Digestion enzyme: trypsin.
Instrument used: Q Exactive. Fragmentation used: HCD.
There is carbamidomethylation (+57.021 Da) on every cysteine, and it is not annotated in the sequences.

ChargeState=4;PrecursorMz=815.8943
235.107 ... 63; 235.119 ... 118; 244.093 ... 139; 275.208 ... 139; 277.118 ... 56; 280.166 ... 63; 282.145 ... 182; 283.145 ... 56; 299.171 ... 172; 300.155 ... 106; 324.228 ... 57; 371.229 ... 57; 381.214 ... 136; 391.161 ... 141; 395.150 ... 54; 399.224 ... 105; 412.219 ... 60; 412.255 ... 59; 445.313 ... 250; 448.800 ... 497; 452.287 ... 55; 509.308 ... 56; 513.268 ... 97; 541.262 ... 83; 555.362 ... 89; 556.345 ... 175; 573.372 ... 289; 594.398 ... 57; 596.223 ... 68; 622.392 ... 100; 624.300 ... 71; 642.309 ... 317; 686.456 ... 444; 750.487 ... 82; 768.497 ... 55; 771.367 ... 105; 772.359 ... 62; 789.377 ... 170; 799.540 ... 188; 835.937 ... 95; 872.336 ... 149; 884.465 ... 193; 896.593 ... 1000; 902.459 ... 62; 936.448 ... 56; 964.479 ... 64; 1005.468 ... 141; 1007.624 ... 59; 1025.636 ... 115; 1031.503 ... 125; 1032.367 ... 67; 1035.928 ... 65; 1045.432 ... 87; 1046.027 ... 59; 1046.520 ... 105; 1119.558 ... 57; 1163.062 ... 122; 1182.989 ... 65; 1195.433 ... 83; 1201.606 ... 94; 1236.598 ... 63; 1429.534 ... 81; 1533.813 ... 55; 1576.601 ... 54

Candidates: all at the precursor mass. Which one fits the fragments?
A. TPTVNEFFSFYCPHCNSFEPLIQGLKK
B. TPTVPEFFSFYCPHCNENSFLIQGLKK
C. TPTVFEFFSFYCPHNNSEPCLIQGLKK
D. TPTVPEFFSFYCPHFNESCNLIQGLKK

Answer: A, TPTVNEFFSFYCPHCNSFEPLIQGLKK.

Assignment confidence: 99%
Ions assigned:
| m/z | ion |
|---|---|
| 896.593 | y8 |
| 448.800 | y8++ |
| 686.456 | y6 |
| 642.309 | b6 |
| 573.372 | y5 |
| 445.313 | y4 |
| 884.465 | y15++ |
| 799.540 | y7 |
| 282.145 | b3-H2O |
| 556.345 | y5-NH3 |
| 299.171 | int(IQG) |
| 789.377 | b7 |
| 1005.468 | b9-H2O |
| 391.161 | int(NEF) |
| 244.093 | int(NE) |
| 275.208 | y2 |
| 381.214 | b4-H2O |
| 1163.062 | y19++ |
| 235.119 | int(PH) |
| 1025.636 | y9 |
| 300.155 | b3 |
| 399.224 | b4 |
| 771.367 | b7-H2O |
| 622.392 | int(PLIQGL) |
| 513.268 | b5 |
| 835.937 | y14++ |
| 541.262 | int(PTVNE) |
| 624.300 | b6-H2O |
| 596.223 | int(PHCNS) |
| 1035.928 | b17-H2O++ |
| 1182.989 | b19++ |
| 964.479 | y16++ |
| 235.107 | int(FS) |
| 1236.598 | y20++ |
| 412.219 | int(PTVN) |
| 1007.624 | y9-H2O |
| 412.255 | int(LIQG) |
| 371.229 | a4 |
| 324.228 | int(PLI) |
| 277.118 | int(EF) |
| 936.448 | b8 |
| 509.308 | int(PLIQG) |
| 1533.813 | y13 |
| 452.287 | int(PLIQ) |
| 395.150 | int(CPH) |